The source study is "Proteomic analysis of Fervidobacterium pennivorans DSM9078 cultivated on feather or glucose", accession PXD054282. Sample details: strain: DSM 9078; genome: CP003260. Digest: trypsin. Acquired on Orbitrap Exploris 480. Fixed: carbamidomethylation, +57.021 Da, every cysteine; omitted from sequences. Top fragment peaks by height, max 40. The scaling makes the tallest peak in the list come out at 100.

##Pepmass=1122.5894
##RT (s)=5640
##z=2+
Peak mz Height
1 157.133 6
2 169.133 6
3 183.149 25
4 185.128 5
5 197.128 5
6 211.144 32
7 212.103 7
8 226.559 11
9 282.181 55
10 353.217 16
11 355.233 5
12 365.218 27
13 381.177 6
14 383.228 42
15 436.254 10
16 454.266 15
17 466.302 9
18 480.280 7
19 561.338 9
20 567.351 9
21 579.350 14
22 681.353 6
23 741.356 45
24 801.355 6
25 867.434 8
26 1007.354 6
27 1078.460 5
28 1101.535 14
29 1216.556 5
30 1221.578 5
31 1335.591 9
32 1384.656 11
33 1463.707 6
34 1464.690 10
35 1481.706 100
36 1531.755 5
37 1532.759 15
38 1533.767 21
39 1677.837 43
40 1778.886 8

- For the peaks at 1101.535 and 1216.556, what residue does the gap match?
  The gap equals 115.021 and corresponds to asparagine (N) with deamidation, which has a residue mass of 115.027.

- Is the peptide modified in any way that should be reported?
  Yes, this peptide has deamidation on N12.

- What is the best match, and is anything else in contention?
  AIPLATPVPPAN[+0.9840]SFWYNSAVK, probability 98%

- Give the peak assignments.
  157.133 a2
169.133 internal-PV-CO
183.149 internal-IP-CO
185.128 b2
197.128 internal-PV
211.144 internal-IP
282.181 b3
365.218 internal-VPPA
381.177 internal-PPAN[+0.9840]
383.228 internal-PLAT
466.302 b5
480.280 internal-PLATP
567.351 b6
579.350 internal-PLATPV
681.353 y6
741.356 y13 2+
867.434 y7
1101.535 y9
1216.556 y10
1384.656 y12
1464.690 y13-NH3
1481.706 y13
1677.837 y15
1778.886 y16

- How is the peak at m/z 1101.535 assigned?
  m/z 1101.535, ion y9, the last 9 residues (SFWYNSAVK), charge 1+.